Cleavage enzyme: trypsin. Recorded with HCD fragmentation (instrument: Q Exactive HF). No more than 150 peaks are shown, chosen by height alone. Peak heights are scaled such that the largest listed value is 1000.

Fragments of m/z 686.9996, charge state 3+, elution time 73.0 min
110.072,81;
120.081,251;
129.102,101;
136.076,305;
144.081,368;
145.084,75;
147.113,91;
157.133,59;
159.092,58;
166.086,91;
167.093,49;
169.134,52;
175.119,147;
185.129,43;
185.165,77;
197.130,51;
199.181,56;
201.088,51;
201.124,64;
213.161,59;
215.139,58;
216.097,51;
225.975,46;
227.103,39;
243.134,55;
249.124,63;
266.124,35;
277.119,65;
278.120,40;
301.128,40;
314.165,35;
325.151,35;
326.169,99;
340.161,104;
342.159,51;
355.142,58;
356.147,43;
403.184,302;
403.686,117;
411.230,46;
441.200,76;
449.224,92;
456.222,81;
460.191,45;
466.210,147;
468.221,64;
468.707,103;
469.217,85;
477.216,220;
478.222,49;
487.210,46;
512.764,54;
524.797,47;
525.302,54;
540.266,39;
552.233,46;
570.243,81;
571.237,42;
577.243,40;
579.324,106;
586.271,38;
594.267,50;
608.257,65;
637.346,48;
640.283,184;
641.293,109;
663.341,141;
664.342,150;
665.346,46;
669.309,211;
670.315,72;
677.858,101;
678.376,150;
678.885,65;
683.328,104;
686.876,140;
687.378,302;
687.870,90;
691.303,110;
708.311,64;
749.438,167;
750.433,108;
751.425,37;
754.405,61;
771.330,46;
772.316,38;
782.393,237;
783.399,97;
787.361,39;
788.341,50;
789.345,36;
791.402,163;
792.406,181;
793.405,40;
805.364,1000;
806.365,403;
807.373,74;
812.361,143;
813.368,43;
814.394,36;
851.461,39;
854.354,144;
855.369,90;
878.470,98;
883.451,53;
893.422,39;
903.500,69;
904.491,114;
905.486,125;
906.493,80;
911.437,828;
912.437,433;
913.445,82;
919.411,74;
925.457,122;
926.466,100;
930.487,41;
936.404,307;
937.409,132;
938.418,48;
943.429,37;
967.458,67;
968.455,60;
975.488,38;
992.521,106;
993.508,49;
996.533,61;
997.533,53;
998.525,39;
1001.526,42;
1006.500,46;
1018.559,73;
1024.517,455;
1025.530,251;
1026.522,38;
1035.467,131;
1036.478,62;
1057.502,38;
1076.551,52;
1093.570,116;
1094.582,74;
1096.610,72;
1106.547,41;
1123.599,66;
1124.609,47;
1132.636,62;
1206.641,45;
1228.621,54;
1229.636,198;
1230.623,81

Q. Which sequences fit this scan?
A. VPEVDEIEIVMPNQHYF [high, 99%]

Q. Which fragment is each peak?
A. 166.086 y1 +F, 466.210 y3 +HY, 594.267 y4 +Q, 708.311 y5 +N, 805.364 y6 +P, 403.184 y6²⁺, 936.404 y7 +M, 468.707 y7²⁺, 1035.467 y8 +V, 197.130 b2 +VP, 326.169 b3 +E, 540.266 b5 +VD, 669.309 b6 +E, 782.393 b7 +I, 911.437 b8 +E, 1024.517 b9 +I, 1123.599 b10 +V, 577.243 y4-NH3, 788.341 y6-NH3, 460.191 y7-NH3²⁺, 893.422 b8-H2O, 1006.500 b9-H2O, 169.134 a2, 185.165 internal IV-CO, 213.161 internal IV, 215.139 internal EI-CO, 227.103 internal PE, 243.134 internal EI, 266.124 internal QH, 301.128 internal HY, 340.161 internal PNQ, 441.200 internal PEVD, 570.243 internal PEVDE, 640.283 internal PNQHY, 683.328 internal PEVDEI, 110.072 imm(H), 120.081 imm(F), 136.076 imm(Y), 403.686 y6²⁺ iso1, 670.315 b6 iso1, 783.399 b7 iso1, 789.345 y6-NH3 iso1, 806.365 y6 iso1, 807.373 y6 iso2, 912.437 b8 iso1, 913.445 b8 iso2, 937.409 y7 iso1, 938.418 y7 iso2, 1025.530 b9 iso1, 1036.478 y8 iso1, 1124.609 b10 iso1

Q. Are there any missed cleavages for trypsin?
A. There are none.

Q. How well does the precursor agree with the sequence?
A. The mass error is +0.1 ppm, as the calculated m/z is 686.9996.

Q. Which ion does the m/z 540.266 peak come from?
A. At m/z 540.266: b5, corresponding to the first 5 residues (VPEVD), charge 1+.